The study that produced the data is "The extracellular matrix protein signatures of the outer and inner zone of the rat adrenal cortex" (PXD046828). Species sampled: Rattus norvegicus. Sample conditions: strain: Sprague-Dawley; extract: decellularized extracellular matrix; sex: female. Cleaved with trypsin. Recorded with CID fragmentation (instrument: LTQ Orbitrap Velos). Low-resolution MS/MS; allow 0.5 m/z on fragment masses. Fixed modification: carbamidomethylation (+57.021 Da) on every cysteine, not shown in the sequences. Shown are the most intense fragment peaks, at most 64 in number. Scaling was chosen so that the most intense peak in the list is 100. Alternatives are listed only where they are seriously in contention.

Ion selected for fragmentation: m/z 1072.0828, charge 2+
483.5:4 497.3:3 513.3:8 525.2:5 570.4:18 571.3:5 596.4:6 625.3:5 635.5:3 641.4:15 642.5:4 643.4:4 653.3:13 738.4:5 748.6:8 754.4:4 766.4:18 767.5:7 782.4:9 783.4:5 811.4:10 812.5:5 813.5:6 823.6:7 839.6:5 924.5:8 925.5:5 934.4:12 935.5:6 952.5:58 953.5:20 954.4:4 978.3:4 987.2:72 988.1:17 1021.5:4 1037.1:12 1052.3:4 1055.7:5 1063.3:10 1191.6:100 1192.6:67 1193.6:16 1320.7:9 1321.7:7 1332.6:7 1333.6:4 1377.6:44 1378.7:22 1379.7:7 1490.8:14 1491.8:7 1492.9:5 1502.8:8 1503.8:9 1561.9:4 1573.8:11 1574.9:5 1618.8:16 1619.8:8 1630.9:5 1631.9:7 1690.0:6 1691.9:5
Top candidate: GLP[Oxidation]GIAGALGEP[Oxidation]GPLGIAGPP[Oxidation]GAR (confidence 0.65)
Annotated peaks: 497.3 -> a6 | 513.3 -> y5 | 525.2 -> b6 | 570.4 -> y6 | 571.3 -> y6 M+1 | 596.4 -> y13(2+) | 625.3 -> a8 | 641.4 -> y7 | 642.5 -> y7 M+1 | 653.3 -> b8 | 738.4 -> a9 | 754.4 -> y8 | 766.4 -> b9 | 767.5 -> b9 M+1 | 811.4 -> y9 | 812.5 -> y9 M+1 | 823.6 -> b10 | 934.4 -> b11-H2O | 935.5 -> b11-H2O M+1 | 952.5 -> b11 | 953.5 -> b11 M+1 | 987.2 -> y22(2+) | 1021.5 -> y11 | 1063.3 -> p-H2O(2+) | 1191.6 -> y13 | 1192.6 -> y13 M+1 | 1320.7 -> y14 | 1321.7 -> y14 M+1 | 1332.6 -> b15 | 1333.6 -> b15 M+1 | 1377.6 -> y15 | 1378.7 -> y15 M+1 | 1490.8 -> y16 | 1491.8 -> y16 M+1 | 1502.8 -> b17 | 1503.8 -> b17 M+1 | 1561.9 -> y17 | 1573.8 -> b18 | 1574.9 -> b18 M+1 | 1618.8 -> y18 | 1619.8 -> y18 M+1 | 1630.9 -> b19 | 1690.0 -> y19